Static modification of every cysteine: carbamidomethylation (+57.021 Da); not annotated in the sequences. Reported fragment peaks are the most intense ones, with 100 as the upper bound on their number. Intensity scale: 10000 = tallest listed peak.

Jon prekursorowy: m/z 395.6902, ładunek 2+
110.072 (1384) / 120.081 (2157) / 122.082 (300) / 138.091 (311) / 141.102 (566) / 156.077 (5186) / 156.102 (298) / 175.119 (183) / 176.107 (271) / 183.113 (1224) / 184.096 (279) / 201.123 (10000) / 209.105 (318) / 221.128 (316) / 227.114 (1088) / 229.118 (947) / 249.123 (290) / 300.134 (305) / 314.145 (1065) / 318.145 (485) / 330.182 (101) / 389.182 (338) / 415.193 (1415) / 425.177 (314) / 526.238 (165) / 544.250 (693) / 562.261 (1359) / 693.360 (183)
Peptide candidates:
1. DLFTSAH - 0.99
Monoisotopic mass: 789.3657 Da
Precursor error: +0.2 ppm
Explained intensity: 83%
Bond coverage: 5 of 6
Organism: Homo sapiens
Observed mass: 789.366 Da
Order not fixed by the main ion series: D1-L2
Assignments: 201.123 = a2, 156.077 = y1, 120.081 = imm(F), 415.193 = y4, 110.072 = imm(H), 562.261 = y5, 227.114 = y2, 314.145 = y3, 229.118 = b2, 544.250 = y5-H2O, 209.105 = y2-H2O, 221.128 = internal-FT-CO, 249.123 = internal-FT

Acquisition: organism=Homo sapiens. Ion dissociation was performed by HCD.